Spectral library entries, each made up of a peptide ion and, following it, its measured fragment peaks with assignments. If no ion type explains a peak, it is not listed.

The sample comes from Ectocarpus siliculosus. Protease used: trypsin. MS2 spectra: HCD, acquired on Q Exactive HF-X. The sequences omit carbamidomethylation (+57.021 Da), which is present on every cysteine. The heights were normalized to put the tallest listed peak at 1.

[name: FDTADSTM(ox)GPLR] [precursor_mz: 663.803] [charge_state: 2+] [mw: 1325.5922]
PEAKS
120.081 <1.00> immonium F
175.119 <0.47> y(1)
235.108 <0.39> a(2)
263.103 <0.67> b(2)
270.109 <0.11> int(DTA-H2O)
288.118 <0.10> int(DTA)
346.139 <0.25> b(3)-H2O
364.151 <0.31> b(3)
385.254 <0.09> y(3)
417.174 <0.08> b(4)-H2O
442.279 <0.26> y(4)
523.752 <0.10> y(10)-H2O++
581.262 <0.09> y(11)-H2O++
589.318 <0.16> y(5)
626.359 <0.12> y(6)-CH4SO
690.368 <0.18> y(6)
713.395 <0.21> y(7)-CH4SO
777.395 <0.43> y(7)
828.423 <0.29> y(8)-CH4SO
892.419 <0.66> y(8)
963.457 <0.29> y(9)
1064.504 <0.26> y(10)
1179.519 <0.10> y(11)
$$$$
Estimated probability: 99%

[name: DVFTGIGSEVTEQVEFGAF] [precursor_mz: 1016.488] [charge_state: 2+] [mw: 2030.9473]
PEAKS
166.086 <1.00> y(1)
187.108 <0.42> a(2)
205.097 <0.72> int(FG)
215.102 <0.48> b(2)
221.128 <0.18> int(FT-CO)
228.135 <0.17> int(QV)
229.118 <0.22> int(EV)
231.113 <0.25> int(FT-H2O)
237.123 <0.48> y(2)
240.097 <0.14> int(EQ-H2O)
249.122 <0.40> int(FT)
258.108 <0.14> int(EQ)
276.134 <0.58> y(3)-H2O
294.145 <0.24> y(3)
316.130 <0.21> int(EFG-H2O)
334.139 <0.21> int(EFG)
339.164 <0.17> int(EQV-H2O)
357.177 <0.19> int(EQV)
362.172 <0.34> b(3)
405.175 <0.19> int(EFGA)
441.209 <0.40> y(4)
458.227 <0.17> int(VTEQ)
463.219 <0.28> b(4)
502.228 <0.69> b(5)-H2O
520.241 <0.46> b(5)
570.254 <0.20> y(5)
605.328 <0.23> a(6)
615.307 <0.26> b(6)-H2O
633.320 <0.55> b(6)
690.343 <0.20> b(7)
777.371 <0.20> b(8)
888.404 <0.22> b(9)-H2O
906.411 <0.13> b(9)
987.473 <0.19> b(10)-H2O
1005.484 <0.22> b(10)
1088.508 <0.23> b(11)-H2O
1106.544 <0.21> b(11)
1217.563 <0.16> b(12)-H2O
1235.597 <0.13> b(12)
1345.603 <0.13> b(13)-H2O
$$$$
Estimated probability: 90%